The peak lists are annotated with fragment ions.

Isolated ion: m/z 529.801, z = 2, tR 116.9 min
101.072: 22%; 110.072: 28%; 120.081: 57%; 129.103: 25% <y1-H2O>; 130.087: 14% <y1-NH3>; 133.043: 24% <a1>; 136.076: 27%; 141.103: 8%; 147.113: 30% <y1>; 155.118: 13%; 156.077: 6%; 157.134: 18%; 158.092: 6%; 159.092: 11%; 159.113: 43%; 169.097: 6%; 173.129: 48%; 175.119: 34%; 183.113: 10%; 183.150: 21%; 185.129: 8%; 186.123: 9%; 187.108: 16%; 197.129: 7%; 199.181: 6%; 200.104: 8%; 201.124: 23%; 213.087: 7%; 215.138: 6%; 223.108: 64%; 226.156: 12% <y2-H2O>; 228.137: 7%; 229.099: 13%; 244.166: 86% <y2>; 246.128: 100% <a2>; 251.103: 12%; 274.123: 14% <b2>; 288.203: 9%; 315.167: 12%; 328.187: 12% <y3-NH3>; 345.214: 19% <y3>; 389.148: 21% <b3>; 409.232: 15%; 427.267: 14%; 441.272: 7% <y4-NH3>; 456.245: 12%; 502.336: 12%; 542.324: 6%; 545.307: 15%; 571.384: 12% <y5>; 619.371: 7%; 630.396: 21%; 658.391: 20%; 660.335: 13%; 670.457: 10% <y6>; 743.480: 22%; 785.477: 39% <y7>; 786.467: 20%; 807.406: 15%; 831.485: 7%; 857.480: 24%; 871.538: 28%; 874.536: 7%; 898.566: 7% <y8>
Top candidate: C(+57.02)LDVLLTPK
Estimated probability: 0.99
Runners-up: nothing close
Explained intensity: 34%; Cleavages seen: 7 of 8; Protein: Chaperone Ric-8A (RIC8A, Q5ZL77); Precursor neutral mass: 1057.587 Da; Order not shown by the fragments: none

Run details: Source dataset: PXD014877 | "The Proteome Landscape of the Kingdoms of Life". Sample details: organism: Gallus gallus; fraction: high-pH fraction 7. Enzymatic digestion was performed using trypsin. Measured on Q Exactive (HCD).